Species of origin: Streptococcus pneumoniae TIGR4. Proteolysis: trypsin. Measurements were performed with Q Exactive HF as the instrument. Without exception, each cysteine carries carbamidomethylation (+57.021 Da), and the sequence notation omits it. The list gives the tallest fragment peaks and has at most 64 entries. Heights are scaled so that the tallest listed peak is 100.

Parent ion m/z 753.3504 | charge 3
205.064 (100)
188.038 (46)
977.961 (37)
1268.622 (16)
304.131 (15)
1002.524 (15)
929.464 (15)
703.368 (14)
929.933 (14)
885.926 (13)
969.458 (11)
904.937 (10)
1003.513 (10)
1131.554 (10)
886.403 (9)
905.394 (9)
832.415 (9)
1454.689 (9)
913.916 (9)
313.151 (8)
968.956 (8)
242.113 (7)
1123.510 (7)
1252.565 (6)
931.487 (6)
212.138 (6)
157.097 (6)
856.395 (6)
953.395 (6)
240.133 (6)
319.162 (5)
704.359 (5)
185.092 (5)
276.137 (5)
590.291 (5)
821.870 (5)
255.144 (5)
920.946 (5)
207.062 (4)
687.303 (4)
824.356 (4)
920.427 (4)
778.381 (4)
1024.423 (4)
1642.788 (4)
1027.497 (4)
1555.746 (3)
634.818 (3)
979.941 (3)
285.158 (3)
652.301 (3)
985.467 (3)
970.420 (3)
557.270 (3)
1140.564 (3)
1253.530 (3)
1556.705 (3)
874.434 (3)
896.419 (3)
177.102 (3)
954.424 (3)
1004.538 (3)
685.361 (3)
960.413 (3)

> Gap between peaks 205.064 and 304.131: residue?
Between the peaks lies a gap of 99.067, matching valine (V), for which the residue mass is 99.068.

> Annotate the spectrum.
mz,ion
319.162,y3
590.291,y5
703.368,y6
832.415,y7
931.487,y8
1002.524,y9
1131.554,y10
1268.622,y11
634.818,y11²⁺
1454.689,y13
1555.746,y14
778.381,y14²⁺
1642.788,y15
885.926,y17²⁺
977.961,y19²⁺
1027.497,y20²⁺
205.064,b2
304.131,b3
685.361,y6-H2O
920.427,y18-H2O²⁺
968.956,y19-H2O²⁺
969.458,y19-NH3²⁺
240.133,b3-CH4SO
276.137,a3
157.097,internal PS-CO
185.092,internal PS
242.113,internal PSG
313.151,internal PSGA

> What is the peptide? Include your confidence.
GM[+15.9949]VPSGASTGEHEAVELRDGDK - 0.99

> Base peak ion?
Peak m/z 205.064 -> b2: the first 2 residues (GM), charge 1+.

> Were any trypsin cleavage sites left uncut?
It contains 1, located after R18.

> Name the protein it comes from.
Enolase (eno, Q97QS2), residues 35 to 56.

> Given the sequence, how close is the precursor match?
Expected m/z 753.3500; deviation +0.6 ppm.